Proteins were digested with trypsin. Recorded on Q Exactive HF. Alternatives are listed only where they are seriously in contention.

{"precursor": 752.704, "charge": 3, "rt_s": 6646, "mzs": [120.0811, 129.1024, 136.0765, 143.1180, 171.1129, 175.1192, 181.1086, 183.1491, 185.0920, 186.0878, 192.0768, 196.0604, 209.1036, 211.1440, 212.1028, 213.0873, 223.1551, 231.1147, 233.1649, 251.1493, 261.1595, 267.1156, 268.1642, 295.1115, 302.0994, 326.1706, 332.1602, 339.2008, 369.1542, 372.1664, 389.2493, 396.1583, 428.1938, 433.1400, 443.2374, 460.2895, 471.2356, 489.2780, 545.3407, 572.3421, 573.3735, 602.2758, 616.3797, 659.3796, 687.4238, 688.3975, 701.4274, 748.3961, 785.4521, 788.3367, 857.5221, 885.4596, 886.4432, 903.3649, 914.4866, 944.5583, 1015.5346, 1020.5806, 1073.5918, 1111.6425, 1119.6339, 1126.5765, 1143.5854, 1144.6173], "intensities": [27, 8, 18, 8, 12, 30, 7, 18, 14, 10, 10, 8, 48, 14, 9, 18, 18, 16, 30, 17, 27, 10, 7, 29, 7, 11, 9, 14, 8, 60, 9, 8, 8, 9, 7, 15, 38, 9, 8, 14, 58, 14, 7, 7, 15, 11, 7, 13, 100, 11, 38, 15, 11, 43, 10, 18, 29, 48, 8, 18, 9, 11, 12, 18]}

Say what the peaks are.
136.0765 immonium Y, 175.1192 y1, 181.1086 a2, 183.1491 internal PL-CO, 185.0920 internal DP-CO, 209.1036 b2, 211.1440 internal PL, 213.0873 internal DP, 231.1147 internal VM, 302.0994 internal GED, 326.1706 internal DPL, 339.2008 internal PLQ, 372.1664 b3, 389.2493 y3, 433.1400 internal MGED, 443.2374 a4, 460.2895 y4, 471.2356 b4, 573.3735 y5, 602.2758 b5, 688.3975 y6, 785.4521 y7, 788.3367 b7, 903.3649 b8, 914.4866 y8, 1015.5346 y9, 1126.5765 y10-NH3, 1143.5854 y10

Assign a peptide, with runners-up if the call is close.
* AHYVMGEDPLQTEPDLATIR (very strong)
Likely co-fragmented peptide: ANNSVYGLAAGLVTR [z=2] - 186.0878 b2, 545.3407 y5, 616.3797 y6, 857.5221 y9, 1020.5806 y10